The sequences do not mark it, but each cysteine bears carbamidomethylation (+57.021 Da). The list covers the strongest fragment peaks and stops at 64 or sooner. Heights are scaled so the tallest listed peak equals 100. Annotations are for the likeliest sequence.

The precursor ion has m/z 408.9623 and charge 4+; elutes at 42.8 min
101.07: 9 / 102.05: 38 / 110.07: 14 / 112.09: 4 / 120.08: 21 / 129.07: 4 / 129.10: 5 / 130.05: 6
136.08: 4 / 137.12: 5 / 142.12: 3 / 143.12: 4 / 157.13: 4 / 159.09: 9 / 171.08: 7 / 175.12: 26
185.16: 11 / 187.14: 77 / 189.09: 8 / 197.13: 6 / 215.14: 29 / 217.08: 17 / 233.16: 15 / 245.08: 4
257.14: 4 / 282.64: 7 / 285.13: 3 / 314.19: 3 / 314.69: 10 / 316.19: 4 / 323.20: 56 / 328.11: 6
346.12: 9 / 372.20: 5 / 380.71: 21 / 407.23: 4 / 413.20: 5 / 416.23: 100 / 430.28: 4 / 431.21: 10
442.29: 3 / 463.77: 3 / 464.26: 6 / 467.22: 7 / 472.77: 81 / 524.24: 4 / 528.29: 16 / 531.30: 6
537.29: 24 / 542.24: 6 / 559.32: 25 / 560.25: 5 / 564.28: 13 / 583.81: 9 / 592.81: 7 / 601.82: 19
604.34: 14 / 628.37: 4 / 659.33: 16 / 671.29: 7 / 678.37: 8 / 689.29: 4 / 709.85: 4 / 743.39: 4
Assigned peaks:
m/z 102.05: immonium E
m/z 112.09: immonium R-NH3
m/z 159.09: immonium W
m/z 175.12: y1
m/z 187.14: a2
m/z 189.09: internal TD-CO
m/z 197.13: b2-H2O
m/z 215.14: b2
m/z 217.08: internal TD
m/z 245.08: internal DE
m/z 314.19: y2-NH3
m/z 314.69: y4-NH3²⁺
m/z 316.19: b3
m/z 323.20: y4²⁺
m/z 328.11: internal TDE-H2O
m/z 346.12: internal TDE
m/z 372.20: y5-NH3²⁺
m/z 380.71: y5²⁺
m/z 407.23: y6-H2O²⁺
m/z 413.20: b4-H2O
m/z 416.23: y6²⁺
m/z 431.21: b4
m/z 442.29: y3-NH3
m/z 463.77: y7-H2O²⁺
m/z 464.26: y7-NH3²⁺
m/z 472.77: y7²⁺
m/z 528.29: y8-H2O²⁺
m/z 537.29: y8²⁺
m/z 542.24: b5-H2O
m/z 560.25: b5
m/z 592.81: y9-H2O²⁺
m/z 601.82: y9²⁺
m/z 628.37: y4-NH3
m/z 659.33: y10²⁺
m/z 671.29: b6-H2O
m/z 689.29: b6
m/z 709.85: y11²⁺
m/z 743.39: y5-NH3
Proposed peptides:
1) TLTDEELADWKRR (near certain, 99%)
Modified residues: none | Formula: C70H113N21O24 | Theoretical neutral mass: 1631.8267 Da | Mass error: -4.1 ppm | Backbone bonds with an ion: 9 of 12 | Taxon: Homo sapiens | Precursor neutral mass: 1631.820 Da | Residues the ladder does not order: T1-L2, W10-R12

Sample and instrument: Taxon: Homo sapiens. Sample details: extract: whole proteome; method: triplex SILAC (light/medium/heavy), basic reversed-phase fractionation, Q Exactive; silac mix: light lenalidomide 1 uM, medium lenalidomide 10 uM, heavy DMSO; fraction: 17. Proteins were proteolysed with trypsin. Frag. method: HCD.